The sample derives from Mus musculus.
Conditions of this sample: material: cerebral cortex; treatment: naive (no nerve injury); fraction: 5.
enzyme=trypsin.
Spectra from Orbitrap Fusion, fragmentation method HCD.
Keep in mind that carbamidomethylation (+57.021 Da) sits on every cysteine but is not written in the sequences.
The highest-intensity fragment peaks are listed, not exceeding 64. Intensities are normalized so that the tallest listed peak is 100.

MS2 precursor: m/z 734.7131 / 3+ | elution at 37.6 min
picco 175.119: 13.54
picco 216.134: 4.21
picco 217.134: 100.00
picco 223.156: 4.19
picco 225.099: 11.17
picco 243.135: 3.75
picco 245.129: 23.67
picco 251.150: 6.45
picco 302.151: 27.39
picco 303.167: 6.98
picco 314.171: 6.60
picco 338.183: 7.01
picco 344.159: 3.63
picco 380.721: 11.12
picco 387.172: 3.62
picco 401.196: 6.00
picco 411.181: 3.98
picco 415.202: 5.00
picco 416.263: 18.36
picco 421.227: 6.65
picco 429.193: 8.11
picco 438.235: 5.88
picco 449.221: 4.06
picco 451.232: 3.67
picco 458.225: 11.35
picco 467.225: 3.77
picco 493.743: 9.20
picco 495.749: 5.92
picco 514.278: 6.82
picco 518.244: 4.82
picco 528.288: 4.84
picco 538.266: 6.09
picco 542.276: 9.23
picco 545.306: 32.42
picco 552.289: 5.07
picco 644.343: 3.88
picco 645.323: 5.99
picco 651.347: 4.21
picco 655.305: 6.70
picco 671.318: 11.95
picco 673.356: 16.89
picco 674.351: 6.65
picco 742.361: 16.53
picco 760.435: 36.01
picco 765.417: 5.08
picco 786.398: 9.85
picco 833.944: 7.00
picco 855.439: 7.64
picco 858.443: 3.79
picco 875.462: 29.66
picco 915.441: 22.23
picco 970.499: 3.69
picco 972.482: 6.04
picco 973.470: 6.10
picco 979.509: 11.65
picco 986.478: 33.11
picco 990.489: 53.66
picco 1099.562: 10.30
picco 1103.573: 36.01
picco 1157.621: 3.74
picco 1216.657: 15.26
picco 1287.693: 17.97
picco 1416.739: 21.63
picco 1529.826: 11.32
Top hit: VRFGLADMIQDAVIHHHDK
Reliability: low, 45%
Competing matches: ESGHRVAGGRPGWQLAAAEPR (very low, 15%); something unlisted (low, 40%)
The evidence is split between these peptides.
Observed mass: 2201.117 Da
Annotated peaks, taking the likeliest candidate:
- 786.398: y6
- 1416.739: b13
- 1529.826: b14
- 765.417: b14(2+)
- 833.944: b15(2+)
- 518.244: y4-18
- 655.305: y5-18